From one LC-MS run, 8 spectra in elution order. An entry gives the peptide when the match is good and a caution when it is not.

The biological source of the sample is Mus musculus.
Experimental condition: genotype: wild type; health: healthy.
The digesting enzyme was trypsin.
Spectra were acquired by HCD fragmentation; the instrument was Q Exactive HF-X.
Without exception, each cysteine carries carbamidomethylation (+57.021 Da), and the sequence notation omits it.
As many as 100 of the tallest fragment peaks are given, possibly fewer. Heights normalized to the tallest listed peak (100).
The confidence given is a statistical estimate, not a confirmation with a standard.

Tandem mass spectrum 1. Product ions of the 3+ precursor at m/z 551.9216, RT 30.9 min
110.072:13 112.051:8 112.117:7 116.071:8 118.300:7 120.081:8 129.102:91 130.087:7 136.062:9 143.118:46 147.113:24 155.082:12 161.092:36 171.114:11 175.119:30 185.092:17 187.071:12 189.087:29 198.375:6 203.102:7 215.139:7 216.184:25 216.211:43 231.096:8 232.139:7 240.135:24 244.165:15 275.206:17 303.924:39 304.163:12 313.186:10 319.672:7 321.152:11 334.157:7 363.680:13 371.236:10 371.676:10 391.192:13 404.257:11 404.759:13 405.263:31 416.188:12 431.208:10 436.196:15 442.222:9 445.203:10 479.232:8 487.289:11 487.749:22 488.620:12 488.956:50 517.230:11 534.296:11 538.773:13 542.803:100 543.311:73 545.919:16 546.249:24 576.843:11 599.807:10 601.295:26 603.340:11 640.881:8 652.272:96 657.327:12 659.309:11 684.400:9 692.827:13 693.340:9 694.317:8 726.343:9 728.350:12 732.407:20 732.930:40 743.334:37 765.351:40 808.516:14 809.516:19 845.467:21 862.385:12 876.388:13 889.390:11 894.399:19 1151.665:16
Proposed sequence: [Carbamyl]-RTDKDTEITCSER
Confidence: possible
Other candidates: RTDK[Carbamyl]DTEITCSER [unlikely]
Positional isomers that this scan does not fully resolve.
Labelled peaks (first sequence):
175.119 → y1
304.163 → y2
321.152 → b5-H2O²⁺
371.676 → b6-H2O²⁺
391.192 → y3
416.188 → b3
436.196 → b7-H2O²⁺
445.203 → b7²⁺
545.919 → parent-H2O³⁺
546.249 → parent-NH3³⁺
652.272 → y5
659.309 → b5
743.334 → b6-NH3
765.351 → y6
876.388 → y7-H2O
889.390 → b7
894.399 → y7

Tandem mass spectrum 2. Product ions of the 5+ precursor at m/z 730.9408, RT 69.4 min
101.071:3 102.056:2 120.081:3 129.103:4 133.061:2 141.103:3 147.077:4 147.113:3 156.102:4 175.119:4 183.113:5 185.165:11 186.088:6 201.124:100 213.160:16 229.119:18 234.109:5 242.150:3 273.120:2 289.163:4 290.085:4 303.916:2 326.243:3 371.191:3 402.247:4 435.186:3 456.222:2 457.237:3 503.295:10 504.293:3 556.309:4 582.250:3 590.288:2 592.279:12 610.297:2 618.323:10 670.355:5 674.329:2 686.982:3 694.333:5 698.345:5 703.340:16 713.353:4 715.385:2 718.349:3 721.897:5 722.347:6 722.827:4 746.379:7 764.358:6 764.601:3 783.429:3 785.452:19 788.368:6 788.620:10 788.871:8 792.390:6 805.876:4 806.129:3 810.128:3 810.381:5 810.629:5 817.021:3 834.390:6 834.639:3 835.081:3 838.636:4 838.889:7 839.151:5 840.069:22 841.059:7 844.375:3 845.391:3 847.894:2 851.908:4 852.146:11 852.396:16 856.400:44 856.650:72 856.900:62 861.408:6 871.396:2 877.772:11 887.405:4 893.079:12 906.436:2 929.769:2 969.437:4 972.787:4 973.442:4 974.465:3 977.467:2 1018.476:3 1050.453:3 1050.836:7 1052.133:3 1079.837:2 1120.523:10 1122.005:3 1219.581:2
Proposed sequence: DIANSPHELYRN[Deamidated]NYATMRPDSTEIDQDTINR
Confidence: likely
Other candidates: DIANSPHELYRNN[Deamidated]YATMRPDSTEIDQDTINR [unlikely]; DIAN[Deamidated]SPHELYRNNYATMRPDSTEIDQDTINR [unlikely]; DIANSPHELYRNNYATMRPDSTEIDQDTINR with an M+1 precursor [unlikely]
Labelled peaks (first sequence):
101.071 → imm Q
102.056 → imm E
175.119 → y1
201.124 → a2
229.119 → b2
273.120 → ANS internal
289.163 → y2
402.247 → y3
456.222 → RPDS internal
503.295 → y4
618.323 → y5
746.379 → y6
844.375 → y7-NH3
861.408 → y7
871.396 → b15-H2O²⁺
887.405 → y15-NH3²⁺
893.079 → b23³⁺
929.769 → y23³⁺
972.787 → y24³⁺
977.467 → b9
1018.476 → y25³⁺
1050.836 → y26³⁺
1079.837 → y27³⁺
1120.523 → y19²⁺

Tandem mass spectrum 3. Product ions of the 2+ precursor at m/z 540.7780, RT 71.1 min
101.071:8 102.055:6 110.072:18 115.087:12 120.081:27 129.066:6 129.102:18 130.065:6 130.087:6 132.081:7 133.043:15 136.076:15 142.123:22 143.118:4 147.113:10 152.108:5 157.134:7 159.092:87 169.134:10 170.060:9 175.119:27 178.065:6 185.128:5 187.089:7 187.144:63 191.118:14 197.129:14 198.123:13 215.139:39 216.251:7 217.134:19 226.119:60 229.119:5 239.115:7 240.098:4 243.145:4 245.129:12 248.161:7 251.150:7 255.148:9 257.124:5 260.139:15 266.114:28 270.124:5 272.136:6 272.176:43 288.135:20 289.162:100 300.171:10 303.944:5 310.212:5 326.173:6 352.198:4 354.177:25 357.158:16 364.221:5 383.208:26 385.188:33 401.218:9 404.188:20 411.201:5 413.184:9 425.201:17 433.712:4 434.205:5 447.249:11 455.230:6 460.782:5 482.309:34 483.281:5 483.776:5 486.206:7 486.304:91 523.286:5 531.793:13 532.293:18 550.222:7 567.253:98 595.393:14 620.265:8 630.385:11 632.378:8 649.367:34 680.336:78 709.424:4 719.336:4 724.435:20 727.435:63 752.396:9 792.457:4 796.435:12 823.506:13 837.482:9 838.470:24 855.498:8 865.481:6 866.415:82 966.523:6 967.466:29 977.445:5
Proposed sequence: ITWIYN[Deamidated]NR
Confidence: confident
Other candidates: none
Labelled peaks:
136.076 → imm Y
159.092 → imm W
175.119 → y1
187.144 → a2
197.129 → b2-H2O
215.139 → b2
272.136 → y2-NH3
289.162 → y2
383.208 → b3-H2O
401.218 → b3
404.188 → y3
425.201 → y6-NH3²⁺
433.712 → y6²⁺
550.222 → y4-NH3
567.253 → y4
680.336 → y5
866.415 → y6
967.466 → y7

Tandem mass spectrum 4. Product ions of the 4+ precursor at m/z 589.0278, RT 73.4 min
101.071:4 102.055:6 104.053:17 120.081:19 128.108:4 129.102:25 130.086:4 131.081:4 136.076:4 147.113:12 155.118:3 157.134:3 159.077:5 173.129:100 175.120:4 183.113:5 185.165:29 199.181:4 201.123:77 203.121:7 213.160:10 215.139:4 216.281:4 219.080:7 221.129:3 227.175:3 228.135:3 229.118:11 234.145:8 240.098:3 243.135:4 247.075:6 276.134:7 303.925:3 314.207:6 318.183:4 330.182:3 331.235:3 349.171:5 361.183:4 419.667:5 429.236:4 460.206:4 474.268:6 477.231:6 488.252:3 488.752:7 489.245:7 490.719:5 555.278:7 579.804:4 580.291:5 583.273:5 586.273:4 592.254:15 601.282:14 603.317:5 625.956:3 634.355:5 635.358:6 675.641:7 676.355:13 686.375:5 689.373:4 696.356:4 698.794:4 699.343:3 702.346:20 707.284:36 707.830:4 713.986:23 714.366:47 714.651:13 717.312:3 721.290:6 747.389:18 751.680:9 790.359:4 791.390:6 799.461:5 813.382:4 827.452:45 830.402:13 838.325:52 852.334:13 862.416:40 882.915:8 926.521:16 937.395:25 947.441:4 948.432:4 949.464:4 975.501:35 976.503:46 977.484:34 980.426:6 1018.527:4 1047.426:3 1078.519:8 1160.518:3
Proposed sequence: VLDMEGKDEELIKMEEQCR with an M+1 precursor
Confidence: probable
Other candidates: none
Labelled peaks:
101.071 → imm Q
102.055 → imm E
104.053 → imm M
175.120 → y1
185.165 → a2
213.160 → b2
490.719 → y7²⁺
592.254 → y4
675.641 → y16³⁺
713.986 → y17³⁺
721.290 → y5
751.680 → y18³⁺
790.359 → y12²⁺
852.334 → y6
882.915 → y14²⁺
947.441 → y15²⁺
980.426 → y7

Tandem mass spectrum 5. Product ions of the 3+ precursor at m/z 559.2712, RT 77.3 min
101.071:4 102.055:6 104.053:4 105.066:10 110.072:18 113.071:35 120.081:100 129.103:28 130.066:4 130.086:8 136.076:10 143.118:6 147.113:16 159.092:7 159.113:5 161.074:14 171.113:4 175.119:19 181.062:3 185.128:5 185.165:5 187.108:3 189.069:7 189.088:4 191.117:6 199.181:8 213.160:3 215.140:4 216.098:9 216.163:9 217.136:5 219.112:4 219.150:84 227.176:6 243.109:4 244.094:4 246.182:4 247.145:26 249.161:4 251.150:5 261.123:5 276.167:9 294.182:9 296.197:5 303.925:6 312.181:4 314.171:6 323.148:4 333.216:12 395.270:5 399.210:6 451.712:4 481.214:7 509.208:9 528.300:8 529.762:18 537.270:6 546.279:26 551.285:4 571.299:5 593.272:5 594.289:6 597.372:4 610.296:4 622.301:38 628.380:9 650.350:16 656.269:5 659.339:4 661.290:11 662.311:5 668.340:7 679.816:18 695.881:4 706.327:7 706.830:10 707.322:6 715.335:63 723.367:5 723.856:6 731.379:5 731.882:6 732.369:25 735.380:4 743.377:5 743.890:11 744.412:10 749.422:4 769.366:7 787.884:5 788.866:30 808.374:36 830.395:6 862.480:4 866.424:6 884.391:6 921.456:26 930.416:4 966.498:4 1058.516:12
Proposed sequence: VFAN[Deamidated]GQHLFDFSHR
Confidence: confident
Other candidates: none
Labelled peaks:
101.071 → imm Q
110.072 → imm H
120.081 → imm F
175.119 → y1
191.117 → FA-CO internal
219.112 → FA internal
219.150 → a2
244.094 → AN[Deamidated]G internal
247.145 → b2
251.150 → HL internal
312.181 → y2
323.148 → GQH internal
399.210 → y3
529.762 → y8²⁺
546.279 → y4
622.301 → y10²⁺
679.816 → y11²⁺
706.327 → y12-H2O²⁺
706.830 → y12-H2O²⁺ iso1
715.335 → y12²⁺
788.866 → y13²⁺
808.374 → y6
921.456 → y7
1058.516 → y8

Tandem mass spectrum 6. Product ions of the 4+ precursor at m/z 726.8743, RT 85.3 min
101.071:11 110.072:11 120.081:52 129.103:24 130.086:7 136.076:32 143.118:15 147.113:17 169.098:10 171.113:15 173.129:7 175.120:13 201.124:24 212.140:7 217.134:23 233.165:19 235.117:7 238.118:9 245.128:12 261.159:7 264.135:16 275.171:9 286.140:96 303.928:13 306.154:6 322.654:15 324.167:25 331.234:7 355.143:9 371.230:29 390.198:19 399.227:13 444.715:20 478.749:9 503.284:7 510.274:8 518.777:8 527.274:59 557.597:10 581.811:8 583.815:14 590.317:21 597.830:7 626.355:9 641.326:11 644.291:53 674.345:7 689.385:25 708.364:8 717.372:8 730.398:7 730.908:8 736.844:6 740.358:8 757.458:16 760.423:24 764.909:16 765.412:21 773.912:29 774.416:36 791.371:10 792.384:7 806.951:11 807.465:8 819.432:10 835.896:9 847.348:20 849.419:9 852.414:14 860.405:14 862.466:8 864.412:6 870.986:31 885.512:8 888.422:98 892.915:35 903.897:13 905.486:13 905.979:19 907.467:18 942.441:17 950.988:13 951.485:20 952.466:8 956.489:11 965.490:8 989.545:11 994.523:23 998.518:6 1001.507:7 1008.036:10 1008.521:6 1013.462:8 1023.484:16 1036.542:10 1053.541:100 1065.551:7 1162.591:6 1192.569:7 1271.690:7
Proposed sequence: SVHPSLSADKPQVLSPPCLPFPQEDR with an M+3 precursor
Confidence: probable
Other candidates: none
Labelled peaks:
101.071 → imm Q
110.072 → imm H
120.081 → imm F
169.098 → b2-H2O
175.120 → y1
306.154 → b3-H2O
322.654 → y5²⁺
324.167 → b3
355.143 → PPC internal
444.715 → y7²⁺
708.364 → b7
730.398 → b14²⁺
764.909 → b15-H2O²⁺
765.412 → b15-NH3²⁺
773.912 → b15²⁺
774.416 → b15²⁺ iso1
791.371 → y6
862.466 → b17-NH3²⁺
888.422 → y7
950.988 → b18²⁺
951.485 → b18²⁺ iso1
998.518 → b19-H2O²⁺
1001.507 → y8

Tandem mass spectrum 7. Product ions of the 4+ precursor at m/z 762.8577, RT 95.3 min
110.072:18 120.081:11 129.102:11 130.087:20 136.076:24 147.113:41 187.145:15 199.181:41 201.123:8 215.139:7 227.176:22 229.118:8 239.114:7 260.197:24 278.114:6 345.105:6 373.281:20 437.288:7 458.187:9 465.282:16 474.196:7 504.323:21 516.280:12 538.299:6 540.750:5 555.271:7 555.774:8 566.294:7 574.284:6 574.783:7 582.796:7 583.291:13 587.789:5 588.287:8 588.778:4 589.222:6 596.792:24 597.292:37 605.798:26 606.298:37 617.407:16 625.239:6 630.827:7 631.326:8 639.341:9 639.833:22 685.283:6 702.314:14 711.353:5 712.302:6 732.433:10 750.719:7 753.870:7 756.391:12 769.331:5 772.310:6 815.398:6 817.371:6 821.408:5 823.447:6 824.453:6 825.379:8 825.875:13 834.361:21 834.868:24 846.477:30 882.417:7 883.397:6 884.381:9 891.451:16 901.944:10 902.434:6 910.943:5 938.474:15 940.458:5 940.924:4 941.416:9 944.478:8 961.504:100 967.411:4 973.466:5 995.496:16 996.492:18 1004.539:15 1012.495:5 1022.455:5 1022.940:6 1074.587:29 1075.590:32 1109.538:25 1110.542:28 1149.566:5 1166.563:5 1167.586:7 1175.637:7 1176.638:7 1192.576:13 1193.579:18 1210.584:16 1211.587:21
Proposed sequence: LDSLHPDLIYNVSWNHN[Deamidated]GSLFCSACK
Confidence: possible
Other candidates: LDSLHPDLIYNVSWN[Deamidated]HNGSLFCSACK [unlikely]; LDSLHPDLIYN[Deamidated]VSWNHNGSLFCSACK [unlikely]; LDSLHPDLIYNVSWNHNGSLFCSACK with an M+1 precursor [unlikely]
Labelled peaks (first sequence):
110.072 → imm H
120.081 → imm F
129.102 → y1-H2O
130.087 → y1-NH3
136.076 → imm Y
147.113 → y1
201.123 → a2
229.118 → b2
538.299 → a5
566.294 → b5
625.239 → y5
772.310 → y6
884.381 → y15²⁺
891.451 → b8
941.416 → y16²⁺
1004.539 → b9
1022.940 → y17²⁺
1167.586 → b10

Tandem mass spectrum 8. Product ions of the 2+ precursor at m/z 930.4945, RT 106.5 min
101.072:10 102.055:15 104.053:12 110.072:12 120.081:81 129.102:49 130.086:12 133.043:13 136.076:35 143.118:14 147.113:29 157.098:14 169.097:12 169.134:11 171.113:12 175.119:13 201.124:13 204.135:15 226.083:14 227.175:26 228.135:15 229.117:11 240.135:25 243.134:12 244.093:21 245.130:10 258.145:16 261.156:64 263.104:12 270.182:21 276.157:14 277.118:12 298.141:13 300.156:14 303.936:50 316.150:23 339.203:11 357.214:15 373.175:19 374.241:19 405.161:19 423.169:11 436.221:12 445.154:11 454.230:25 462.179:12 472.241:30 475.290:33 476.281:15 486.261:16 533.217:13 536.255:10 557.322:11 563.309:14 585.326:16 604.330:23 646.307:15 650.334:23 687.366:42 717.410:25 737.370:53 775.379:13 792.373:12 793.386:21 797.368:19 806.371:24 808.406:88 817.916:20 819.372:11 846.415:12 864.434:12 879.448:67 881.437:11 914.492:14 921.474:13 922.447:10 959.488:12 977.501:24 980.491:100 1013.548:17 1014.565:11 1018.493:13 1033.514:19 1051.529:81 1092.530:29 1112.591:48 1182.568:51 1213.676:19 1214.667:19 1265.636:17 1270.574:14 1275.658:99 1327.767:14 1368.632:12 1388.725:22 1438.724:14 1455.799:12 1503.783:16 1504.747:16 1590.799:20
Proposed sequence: VGLSDLYN[Ammonia-loss]GQILETIGGK
Confidence: possible
Other candidates: VGLSDLYNGQ[Ammonia-loss]ILETIGGK [unlikely]
Positional isomers that this scan does not fully resolve.
Labelled peaks (first sequence):
101.072 → imm Q
102.055 → imm E
129.102 → a2
130.086 → y1-NH3
136.076 → imm Y
147.113 → y1
157.098 → b2
204.135 → y2
228.135 → IGG internal
240.135 → GLS-H2O internal
258.145 → GLS internal
261.156 → y3
270.182 → b3
298.141 → LSD-H2O internal
316.150 → LSD internal
339.203 → b4-H2O
357.214 → b4
373.175 → GLSD internal
374.241 → y4
454.230 → b5-H2O
472.241 → b5
475.290 → y5
585.326 → b6
604.330 → y6
717.410 → y7
921.474 → parent-H2O²⁺
1112.591 → y11
1275.658 → y12
1388.725 → y13
1503.783 → y14
1590.799 → y15